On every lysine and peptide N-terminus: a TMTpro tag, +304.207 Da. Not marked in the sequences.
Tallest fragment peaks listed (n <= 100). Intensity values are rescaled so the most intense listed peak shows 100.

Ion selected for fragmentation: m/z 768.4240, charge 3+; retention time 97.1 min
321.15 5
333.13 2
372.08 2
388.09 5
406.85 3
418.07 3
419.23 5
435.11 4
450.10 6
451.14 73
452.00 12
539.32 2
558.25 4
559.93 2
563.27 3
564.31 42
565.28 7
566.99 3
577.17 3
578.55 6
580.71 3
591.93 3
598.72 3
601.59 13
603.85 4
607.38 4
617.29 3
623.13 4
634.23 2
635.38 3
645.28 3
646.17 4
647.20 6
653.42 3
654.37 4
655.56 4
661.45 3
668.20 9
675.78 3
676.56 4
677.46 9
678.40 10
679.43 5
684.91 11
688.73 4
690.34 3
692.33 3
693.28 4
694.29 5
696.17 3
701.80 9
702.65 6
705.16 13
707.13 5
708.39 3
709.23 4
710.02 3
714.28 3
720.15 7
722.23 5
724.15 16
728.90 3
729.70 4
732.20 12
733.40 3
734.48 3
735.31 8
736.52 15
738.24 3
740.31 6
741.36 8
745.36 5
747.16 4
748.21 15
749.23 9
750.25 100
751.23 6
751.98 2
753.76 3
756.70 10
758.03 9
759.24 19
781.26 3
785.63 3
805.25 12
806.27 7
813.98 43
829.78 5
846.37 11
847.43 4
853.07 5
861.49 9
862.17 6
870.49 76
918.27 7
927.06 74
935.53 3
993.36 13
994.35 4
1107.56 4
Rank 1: NLNSLFNNM[Oxidation]EELIK, 0.99
Monoisotopic mass: 2302.2488 Da; Taxon: Homo sapiens; Order taken from the database: L2-L5, N8-M9
Peak identities: y1 451.14, y2 564.31, y3 677.46, y5 935.53, b1 419.23, b5 846.37, b6 993.36, b7 1107.56, b9^2 684.91, b11^2 813.98, b12^2 870.49, b13^2 927.06, b12-18^2 861.49, y1 isotope 452.00, y2 isotope 565.28, b5 isotope 847.43, b6 isotope 994.35

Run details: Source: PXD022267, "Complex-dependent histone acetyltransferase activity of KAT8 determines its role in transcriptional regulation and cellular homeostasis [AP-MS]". This one is from Homo sapiens. Sample details: strain: THP-1; material: cells, anti-FLAG immunoprecipitate; treatment: anti-FLAG pull-down; mixed bait: parental, FLAG-KANSL2, FLAG-KANSL3, FLAG-KAT8. Proteolysis was carried out with trypsin. Recorded with CID fragmentation (instrument: Orbitrap Fusion Lumos). Fragment m/z values are accurate only to about 0.5.